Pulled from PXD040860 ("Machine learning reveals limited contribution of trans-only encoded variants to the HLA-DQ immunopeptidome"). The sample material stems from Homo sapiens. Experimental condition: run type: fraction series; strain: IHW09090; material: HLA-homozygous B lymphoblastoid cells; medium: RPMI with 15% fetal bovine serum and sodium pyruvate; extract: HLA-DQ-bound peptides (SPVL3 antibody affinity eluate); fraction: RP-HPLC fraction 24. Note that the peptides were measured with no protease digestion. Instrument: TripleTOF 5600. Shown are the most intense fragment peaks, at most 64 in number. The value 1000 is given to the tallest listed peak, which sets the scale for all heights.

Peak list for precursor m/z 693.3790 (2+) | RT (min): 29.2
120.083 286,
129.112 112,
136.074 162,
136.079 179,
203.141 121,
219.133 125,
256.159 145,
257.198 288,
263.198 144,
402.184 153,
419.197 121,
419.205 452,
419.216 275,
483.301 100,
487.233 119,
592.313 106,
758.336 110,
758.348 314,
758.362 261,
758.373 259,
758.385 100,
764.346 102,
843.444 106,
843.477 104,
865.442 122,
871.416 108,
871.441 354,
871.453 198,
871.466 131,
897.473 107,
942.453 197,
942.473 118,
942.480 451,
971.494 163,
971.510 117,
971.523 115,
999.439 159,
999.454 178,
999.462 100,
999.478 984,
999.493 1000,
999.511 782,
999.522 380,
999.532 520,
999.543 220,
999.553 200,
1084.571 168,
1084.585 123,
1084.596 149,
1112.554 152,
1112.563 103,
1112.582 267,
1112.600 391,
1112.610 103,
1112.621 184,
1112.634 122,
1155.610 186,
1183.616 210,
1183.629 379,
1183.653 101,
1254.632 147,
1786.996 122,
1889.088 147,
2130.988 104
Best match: RFDPQGGLAGIAAI
Estimated probability: 99%
Share of listed intensity explained: 29%; From protein: HLA class II histocompatibility antigen, DO alpha chain (HLA-DOA, P06340); Observed mass: 1384.743 Da
Peaks accounted for:
120.083 286 imm(F),
129.112 112 a1,
136.074 162 none,
136.079 179 none,
203.141 121 y2,
219.133 125 none,
256.159 145 none,
257.198 288 none,
263.198 144 none,
402.184 153 b3-NH3,
419.197 121 none,
419.205 452 b3,
419.216 275 none,
483.301 100 none,
487.233 119 none,
592.313 106 b12^2,
758.336 110 none,
758.348 314 none,
758.362 261 b7,
758.373 259 none,
758.385 100 none,
764.346 102 none,
843.444 106 a8,
843.477 104 none,
865.442 122 none,
871.416 108 none,
871.441 354 b8,
871.453 198 none,
871.466 131 none,
897.473 107 none,
942.453 197 none,
942.473 118 none,
942.480 451 b9,
971.494 163 none,
971.510 117 a10,
971.523 115 none,
999.439 159 none,
999.454 178 none,
999.462 100 none,
999.478 984 none,
999.493 1000 b10,
999.511 782 none,
999.522 380 none,
999.532 520 none,
999.543 220 none,
999.553 200 none,
1084.571 168 none,
1084.585 123 a11,
1084.596 149 none,
1112.554 152 none,
1112.563 103 none,
1112.582 267 b11,
1112.600 391 none,
1112.610 103 none,
1112.621 184 none,
1112.634 122 none,
1155.610 186 none,
1183.616 210 b12,
1183.629 379 none,
1183.653 101 none,
1254.632 147 none,
1786.996 122 none,
1889.088 147 none,
2130.988 104 none